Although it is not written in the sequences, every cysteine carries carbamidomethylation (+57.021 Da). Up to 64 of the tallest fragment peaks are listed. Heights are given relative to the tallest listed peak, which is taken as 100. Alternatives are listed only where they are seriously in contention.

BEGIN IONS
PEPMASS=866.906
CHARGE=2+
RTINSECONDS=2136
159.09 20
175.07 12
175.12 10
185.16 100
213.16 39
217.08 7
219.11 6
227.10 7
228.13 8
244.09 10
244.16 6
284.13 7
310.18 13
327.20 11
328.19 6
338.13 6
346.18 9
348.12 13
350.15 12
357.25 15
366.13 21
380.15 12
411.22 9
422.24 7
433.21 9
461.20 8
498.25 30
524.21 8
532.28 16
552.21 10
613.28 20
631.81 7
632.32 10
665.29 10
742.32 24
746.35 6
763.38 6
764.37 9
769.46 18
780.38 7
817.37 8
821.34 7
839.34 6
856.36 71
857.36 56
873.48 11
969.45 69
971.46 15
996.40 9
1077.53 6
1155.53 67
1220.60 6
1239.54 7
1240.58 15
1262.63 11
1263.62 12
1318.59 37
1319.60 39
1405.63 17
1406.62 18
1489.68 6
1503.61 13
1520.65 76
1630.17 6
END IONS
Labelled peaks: 159.09 Imm-W; 185.16 a2; 213.16 b2; 228.13 int(IN); 244.09 int(NE); 310.18 y2; 328.19 b3; 348.12 int(N[Deamidated]SY-H2O); 350.15 int(YW); 366.13 int(N[Deamidated]SY); 411.22 y3; 498.25 y4; 552.21 int(N[Deamidated]SYW); 613.28 y5; 742.32 y6; 746.35 b6-H2O; 764.37 b6; 817.37 y13^2; 839.34 y7-NH3; 856.36 y7; 969.45 y8; 1155.53 y9; 1318.59 y10; 1319.60 y10 13C; 1405.63 y11; 1406.62 b12-NH3; 1503.61 y12-NH3; 1520.65 y12
Putative peptide: VLN[Deamidated]SYWINEDSTYK - 95%
Elemental formula: C79H113N17O27
Calculated mass: 1731.7992 Da
Intensity explained: 67%
Backbone bonds with an ion: 12 of 13
Precursor neutral mass: 1731.797 Da
Order not fixed by the main ion series: Y13-K14

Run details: This one is from Nicotiana benthamiana. Recorded for this sample: material: leaf; treatment: biotin labelling; time: 30 min; extract: streptavidin enrichment of biotinylated proteins. Enzyme used for proteolysis: trypsin. Setup: Q Exactive, HCD.